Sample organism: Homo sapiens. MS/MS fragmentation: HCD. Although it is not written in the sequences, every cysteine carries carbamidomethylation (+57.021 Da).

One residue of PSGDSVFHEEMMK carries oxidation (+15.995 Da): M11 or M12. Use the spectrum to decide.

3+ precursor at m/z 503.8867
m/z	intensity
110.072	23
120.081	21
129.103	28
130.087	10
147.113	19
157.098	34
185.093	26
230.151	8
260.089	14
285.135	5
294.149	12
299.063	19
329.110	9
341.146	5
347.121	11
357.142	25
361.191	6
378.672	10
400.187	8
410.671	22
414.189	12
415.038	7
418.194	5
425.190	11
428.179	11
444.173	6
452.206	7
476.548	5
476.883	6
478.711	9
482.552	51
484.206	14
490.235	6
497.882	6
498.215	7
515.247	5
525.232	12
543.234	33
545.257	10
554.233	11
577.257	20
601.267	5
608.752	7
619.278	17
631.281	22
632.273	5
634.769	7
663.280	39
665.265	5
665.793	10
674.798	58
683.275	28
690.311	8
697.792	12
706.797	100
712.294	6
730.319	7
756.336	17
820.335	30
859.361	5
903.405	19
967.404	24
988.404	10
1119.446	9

On the basis of y2 at 294.149 and b11++ at 608.752, the site that fits is M12, not M11. The site is M12: PSGDSVFHEEMM(+15.99)K.

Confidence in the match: firm, 98%
Annotated peaks:
- 147.113: y1 +K
- 294.149: y2 +M(+15.99)
- 425.190: y3 +M
- 554.233: y4 +E
- 683.275: y5 +E
- 820.335: y6 +H
- 410.671: y6++
- 967.404: y7 +F
- 484.206: y7++
- 577.257: y9++ +SV
- 634.769: y10++ +D
- 663.280: y11++ +G
- 706.797: y12++ +S
- 185.093: b2 +PS
- 357.142: b4 +GD
- 444.173: b5 +S
- 690.311: b7 +VF
- 414.189: b8++ +H
- 478.711: b9++ +E
- 608.752: b11++ +EM
- 129.103: y1-H2O
- 130.087: y1-NH3
- 230.151: y2-CH4SO
- 361.191: y3-CH4SO
- 490.235: y4-CH4SO
- 619.278: y5-CH4SO
- 665.265: y5-H2O
- 756.336: y6-CH4SO
- 378.672: y6-CH4SO++
- 903.405: y7-CH4SO
- 452.206: y7-CH4SO++
- 545.257: y9-CH4SO++
- 631.281: y11-CH4SO++
- 674.798: y12-CH4SO++
- 697.792: y12-H2O++
- 525.232: b6-H2O
- 157.098: a2
- 482.552: p-CH4SO+++
- 497.882: p-H2O+++
- 260.089: internal SGD
- 285.135: internal FH
- 347.121: internal SGDS
- 110.072: Imm-H
- 120.081: Imm-F
- 498.215: p-H2O+++ iso1